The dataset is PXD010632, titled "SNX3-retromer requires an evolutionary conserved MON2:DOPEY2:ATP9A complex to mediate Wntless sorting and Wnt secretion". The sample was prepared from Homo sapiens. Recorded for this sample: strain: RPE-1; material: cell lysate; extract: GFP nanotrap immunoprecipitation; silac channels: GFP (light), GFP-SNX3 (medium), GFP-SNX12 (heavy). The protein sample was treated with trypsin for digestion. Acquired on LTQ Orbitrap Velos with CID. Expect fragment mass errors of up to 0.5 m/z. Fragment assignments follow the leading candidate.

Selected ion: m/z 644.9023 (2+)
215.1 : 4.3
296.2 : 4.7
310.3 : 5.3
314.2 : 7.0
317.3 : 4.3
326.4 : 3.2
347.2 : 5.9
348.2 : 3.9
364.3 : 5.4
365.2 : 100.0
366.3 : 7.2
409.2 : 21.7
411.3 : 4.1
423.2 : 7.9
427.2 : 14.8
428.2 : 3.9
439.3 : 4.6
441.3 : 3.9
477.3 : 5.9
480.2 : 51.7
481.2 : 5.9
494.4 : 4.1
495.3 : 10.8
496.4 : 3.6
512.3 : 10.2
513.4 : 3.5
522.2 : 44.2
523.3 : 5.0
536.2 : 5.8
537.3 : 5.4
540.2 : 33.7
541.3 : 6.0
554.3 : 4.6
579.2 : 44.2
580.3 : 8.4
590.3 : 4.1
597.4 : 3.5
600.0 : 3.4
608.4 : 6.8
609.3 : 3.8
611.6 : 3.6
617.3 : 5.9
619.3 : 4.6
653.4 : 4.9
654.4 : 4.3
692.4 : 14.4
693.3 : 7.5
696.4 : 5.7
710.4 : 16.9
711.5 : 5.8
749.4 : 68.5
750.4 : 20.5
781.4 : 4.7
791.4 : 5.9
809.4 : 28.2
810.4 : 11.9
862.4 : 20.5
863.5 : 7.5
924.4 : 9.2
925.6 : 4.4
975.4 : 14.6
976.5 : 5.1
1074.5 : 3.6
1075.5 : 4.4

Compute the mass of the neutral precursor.
The value is 1287.790 Da, the product of (m/z − 1.00728) and 2.

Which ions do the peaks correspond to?
215.1: b_2
296.2: b_3-H2O
314.2: b_3
347.2: y_3-H2O
365.2: y_3
366.3: y_3 isotope
409.2: b_4-H2O
427.2: b_4
428.2: b_4 isotope
480.2: y_4
481.2: y_4 isotope
512.3: a_5
522.2: b_5-H2O
540.2: b_5
541.3: b_5 isotope
579.2: y_5
580.3: y_5 isotope
619.3: y_6-NH3
653.4: b_6
692.4: b_7-H2O
693.3: b_7-H2O isotope
710.4: b_7
711.5: b_7 isotope
749.4: y_7
750.4: y_7 isotope
791.4: b_8-H2O
809.4: b_8
810.4: b_8 isotope
862.4: y_8
863.5: y_8 isotope
924.4: b_9
925.6: b_9 isotope
975.4: y_9
976.5: y_9 isotope

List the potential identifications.
TLVLLLGVDPSR[Label:13C(6)]
Probability: 0.95

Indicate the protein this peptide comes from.
Serine/threonine-protein kinase mTOR (MTOR, P42345), residues 1672 to 1683.

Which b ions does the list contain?
b2, b3, b4, b5, b6, b7, b8 and b9.

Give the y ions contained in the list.
y3, y4, y5, y7, y8 and y9.

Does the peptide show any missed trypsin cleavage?
No, none.